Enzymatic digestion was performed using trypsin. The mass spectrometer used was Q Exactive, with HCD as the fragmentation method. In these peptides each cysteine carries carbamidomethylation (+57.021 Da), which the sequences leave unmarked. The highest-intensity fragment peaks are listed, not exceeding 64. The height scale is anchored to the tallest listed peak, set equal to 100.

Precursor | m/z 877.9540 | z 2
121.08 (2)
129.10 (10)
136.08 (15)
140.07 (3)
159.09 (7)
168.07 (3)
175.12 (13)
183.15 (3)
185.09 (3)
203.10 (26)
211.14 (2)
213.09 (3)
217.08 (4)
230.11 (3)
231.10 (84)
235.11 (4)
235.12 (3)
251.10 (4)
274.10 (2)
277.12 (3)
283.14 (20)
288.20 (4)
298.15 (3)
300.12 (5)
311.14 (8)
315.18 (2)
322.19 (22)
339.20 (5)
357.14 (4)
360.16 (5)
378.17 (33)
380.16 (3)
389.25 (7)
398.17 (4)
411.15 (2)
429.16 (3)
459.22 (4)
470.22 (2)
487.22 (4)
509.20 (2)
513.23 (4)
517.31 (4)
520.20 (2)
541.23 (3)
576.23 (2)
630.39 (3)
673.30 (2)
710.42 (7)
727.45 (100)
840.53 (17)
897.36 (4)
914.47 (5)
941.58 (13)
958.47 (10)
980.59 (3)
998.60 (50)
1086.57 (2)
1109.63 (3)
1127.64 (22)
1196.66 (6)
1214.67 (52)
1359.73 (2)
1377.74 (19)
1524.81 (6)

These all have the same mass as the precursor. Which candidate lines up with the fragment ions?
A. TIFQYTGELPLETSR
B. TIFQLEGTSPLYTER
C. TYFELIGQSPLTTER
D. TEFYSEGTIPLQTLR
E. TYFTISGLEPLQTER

Answer D: TEFYSEGTIPLQTLR.

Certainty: 99%
Ion assignments: 136.08 [imm. Y]; 175.12 [y1]; 183.15 [IP-CO internal]; 203.10 [a2]; 211.14 [IP internal]; 213.09 [b2-H2O]; 217.08 [SE internal]; 230.11 [QT internal]; 231.10 [b2]; 251.10 [YS internal]; 274.10 [SEG internal]; 277.12 [EF internal]; 283.14 [FY-CO internal]; 288.20 [y2]; 311.14 [FY internal]; 339.20 [PLQ internal]; 360.16 [b3-H2O]; 378.17 [b3]; 380.16 [FYS-H2O internal]; 389.25 [y3]; 398.17 [FYS internal]; 513.23 [a4]; 517.31 [y4]; 541.23 [b4]; 630.39 [y5]; 710.42 [y6-NH3]; 727.45 [y6]; 840.53 [y7]; 897.36 [b8-H2O]; 941.58 [y8]; 980.59 [y9-H2O]; 998.60 [y9]; 1109.63 [y10-H2O]; 1127.64 [y10]; 1196.66 [y11-H2O]; 1214.67 [y11]; 1359.73 [y12-H2O]; 1377.74 [y12]; 1524.81 [y13]